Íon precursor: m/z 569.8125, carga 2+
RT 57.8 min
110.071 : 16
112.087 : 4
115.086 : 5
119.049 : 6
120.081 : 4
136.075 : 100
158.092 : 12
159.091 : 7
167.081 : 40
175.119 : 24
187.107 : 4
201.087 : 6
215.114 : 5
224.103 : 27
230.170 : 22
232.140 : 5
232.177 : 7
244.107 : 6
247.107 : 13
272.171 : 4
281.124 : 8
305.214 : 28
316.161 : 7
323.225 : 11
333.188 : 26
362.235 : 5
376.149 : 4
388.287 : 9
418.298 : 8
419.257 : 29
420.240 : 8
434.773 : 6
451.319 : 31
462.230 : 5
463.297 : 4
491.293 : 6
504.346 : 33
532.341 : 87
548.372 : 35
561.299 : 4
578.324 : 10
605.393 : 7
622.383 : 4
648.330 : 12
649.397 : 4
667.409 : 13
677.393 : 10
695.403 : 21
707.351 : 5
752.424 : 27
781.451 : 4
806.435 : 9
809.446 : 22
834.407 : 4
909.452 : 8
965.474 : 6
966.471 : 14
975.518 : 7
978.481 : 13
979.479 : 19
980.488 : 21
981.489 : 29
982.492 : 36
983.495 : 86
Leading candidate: [TMTpro]-WSVETGR - 90%
Calculated mass: 1137.6103 Da
Bonds covered: 6 of 6
Residues the ladder does not order: none
Ions assigned: 305.214 [cleaved tag], 333.188 [y3], 175.119 [y1], 158.092 [y1-NH3], 648.330 [y6], 578.324 [b2], 677.393 [b3], 806.435 [b4], 316.161 [y3-NH3], 159.091 [imm(W)], 491.293 [b1], 215.114 [y2-NH3], 232.140 [y2], 462.230 [y4], 561.299 [y5], 463.297 [a1], 112.087 [imm(R-NH3)], 649.397 [a3]

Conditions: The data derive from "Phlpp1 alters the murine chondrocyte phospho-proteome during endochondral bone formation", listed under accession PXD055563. Source species: Mus musculus. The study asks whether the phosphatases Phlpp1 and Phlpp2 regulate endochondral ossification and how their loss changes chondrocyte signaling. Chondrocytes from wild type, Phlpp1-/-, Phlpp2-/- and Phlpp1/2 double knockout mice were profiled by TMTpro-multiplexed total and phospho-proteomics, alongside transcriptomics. The sample: material: chondrocytes; extract: total protein (unenriched); fraction: 05. The proteins underwent trypsin digestion. Instrument used: Orbitrap Fusion Lumos.